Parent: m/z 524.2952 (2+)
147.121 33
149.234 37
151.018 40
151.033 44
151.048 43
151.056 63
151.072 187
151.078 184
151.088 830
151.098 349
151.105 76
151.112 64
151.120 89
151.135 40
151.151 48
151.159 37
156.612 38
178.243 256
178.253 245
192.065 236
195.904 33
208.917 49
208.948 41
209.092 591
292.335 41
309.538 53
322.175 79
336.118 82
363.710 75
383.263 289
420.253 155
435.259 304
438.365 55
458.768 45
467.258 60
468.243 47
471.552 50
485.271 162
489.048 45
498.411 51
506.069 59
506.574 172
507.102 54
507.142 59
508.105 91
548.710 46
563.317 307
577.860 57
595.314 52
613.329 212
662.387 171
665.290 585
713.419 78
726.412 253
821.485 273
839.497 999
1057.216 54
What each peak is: b2-NH3 at 192.065, b2 at 209.092, b3 at 322.175, b4 at 435.259, y5-NH3 at 468.243, y5 at 485.271, b6 at 563.317, y7 at 613.329, y8 at 726.412, y9 at 839.497
Peptide: [Gln->pyro-Glu]-QPLLGAQGAPL
Posterior probability: 0.90
Modifications: cyclisation to pyroglutamate on the N-terminus
Molecular formula: C48H78N12O14
Theoretical neutral mass: 1046.5760 Da
Mass error: -0.2 ppm
Intensity explained: 36%
Protein match: Pancreatic polypeptide prohormone (PPY, P01298)
Taxon: Homo sapiens
Precursor neutral mass: 1046.576 Da

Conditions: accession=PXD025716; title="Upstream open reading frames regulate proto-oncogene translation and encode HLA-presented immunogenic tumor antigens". Sample species: Homo sapiens. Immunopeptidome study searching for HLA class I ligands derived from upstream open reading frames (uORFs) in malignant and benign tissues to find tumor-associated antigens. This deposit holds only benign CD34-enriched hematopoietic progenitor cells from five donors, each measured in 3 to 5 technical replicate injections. The experiment did not involve protease digestion of the sample. The fragmentation method was CID.